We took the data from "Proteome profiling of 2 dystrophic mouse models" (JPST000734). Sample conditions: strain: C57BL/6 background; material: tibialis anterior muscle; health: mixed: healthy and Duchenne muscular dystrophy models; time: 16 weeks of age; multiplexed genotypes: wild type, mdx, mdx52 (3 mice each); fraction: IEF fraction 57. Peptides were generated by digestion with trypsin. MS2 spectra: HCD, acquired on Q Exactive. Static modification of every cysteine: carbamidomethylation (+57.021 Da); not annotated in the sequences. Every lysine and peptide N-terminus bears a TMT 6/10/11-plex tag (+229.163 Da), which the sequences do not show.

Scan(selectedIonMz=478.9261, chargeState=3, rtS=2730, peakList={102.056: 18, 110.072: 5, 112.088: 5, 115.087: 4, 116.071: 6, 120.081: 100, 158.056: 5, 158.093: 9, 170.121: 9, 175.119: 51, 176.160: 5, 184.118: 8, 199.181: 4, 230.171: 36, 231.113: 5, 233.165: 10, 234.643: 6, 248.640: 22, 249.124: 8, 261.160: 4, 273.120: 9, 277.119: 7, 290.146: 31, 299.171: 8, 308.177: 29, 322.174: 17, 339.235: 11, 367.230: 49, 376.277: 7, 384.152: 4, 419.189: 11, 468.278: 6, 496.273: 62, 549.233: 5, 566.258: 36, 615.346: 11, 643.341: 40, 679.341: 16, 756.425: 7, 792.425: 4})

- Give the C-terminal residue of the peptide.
  R (arginine).

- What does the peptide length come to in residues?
  It contains 9 residues.

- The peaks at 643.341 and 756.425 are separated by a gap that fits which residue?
  The step is 113.084; leucine or isoleucine (L/I) has residue mass 113.084 and matches it.

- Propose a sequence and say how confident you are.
  HEFLIFEDR
Match confidence: very high, 99%

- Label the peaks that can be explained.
  102.056 = immonium E, 110.072 = immonium H, 112.088 = immonium R-NH3, 120.081 = immonium F, 158.093 = y1-NH3, 175.119 = y1, 184.118 = b1++, 230.171 = tag ion, 233.165 = FL-CO internal, 248.640 = b2++, 249.124 = EF-CO internal, 261.160 = FL internal, 273.120 = y2-NH3, 277.119 = EF internal, 290.146 = y2, 322.174 = b3++, 339.235 = a1, 367.230 = b1, 419.189 = y3, 468.278 = a2, 496.273 = b2, 549.233 = y4-NH3, 566.258 = y4, 615.346 = a3, 643.341 = b3, 679.341 = y5, 756.425 = b4, 792.425 = y6

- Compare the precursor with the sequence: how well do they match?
  Computed m/z 478.9241, giving +4.1 ppm error.

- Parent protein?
  Uridine 5'-monophosphate synthase (Umps, P13439), residues 305 to 313.

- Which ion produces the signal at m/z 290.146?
  For m/z 290.146, the assignment is y2: the last 2 residues (DR), charge 1+.